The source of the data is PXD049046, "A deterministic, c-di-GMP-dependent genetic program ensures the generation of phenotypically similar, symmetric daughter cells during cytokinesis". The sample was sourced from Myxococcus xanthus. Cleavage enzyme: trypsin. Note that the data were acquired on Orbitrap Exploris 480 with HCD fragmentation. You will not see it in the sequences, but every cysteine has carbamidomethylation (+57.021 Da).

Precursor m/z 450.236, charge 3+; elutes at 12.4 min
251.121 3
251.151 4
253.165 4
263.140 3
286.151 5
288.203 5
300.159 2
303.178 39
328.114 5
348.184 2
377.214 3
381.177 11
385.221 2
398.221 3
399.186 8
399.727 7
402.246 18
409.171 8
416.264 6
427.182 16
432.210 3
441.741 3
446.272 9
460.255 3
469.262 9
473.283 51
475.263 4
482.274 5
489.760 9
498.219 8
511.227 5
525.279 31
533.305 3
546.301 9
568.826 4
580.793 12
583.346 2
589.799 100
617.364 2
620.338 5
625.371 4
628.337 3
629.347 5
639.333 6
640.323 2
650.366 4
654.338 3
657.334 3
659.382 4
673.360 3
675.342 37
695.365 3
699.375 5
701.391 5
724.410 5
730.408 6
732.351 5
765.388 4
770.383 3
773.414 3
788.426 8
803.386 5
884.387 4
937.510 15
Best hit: AVEAGRDAYLAGR (secure)
Theoretical neutral mass: 1347.6895 Da
Intensity explained: 38%
Bond coverage: 9 of 12
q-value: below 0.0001
From protein: Thiazole synthase (thiG, Q1D7A6)
Residues: 230-242
Order not fixed by the main ion series: G5-R6, A11-R13
Peak labels:
| m/z | ion |
|---|---|
| 286.151 | y3-NH3 |
| 300.159 | b3 |
| 303.178 | y3 |
| 416.264 | y4 |
| 489.760 | y9++ |
| 525.279 | y10++ |
| 580.793 | y11-H2O++ |
| 589.799 | y11++ |
| 639.333 | y12++ |
| 650.366 | y6 |
| 765.388 | y7 |
| 770.383 | b8 |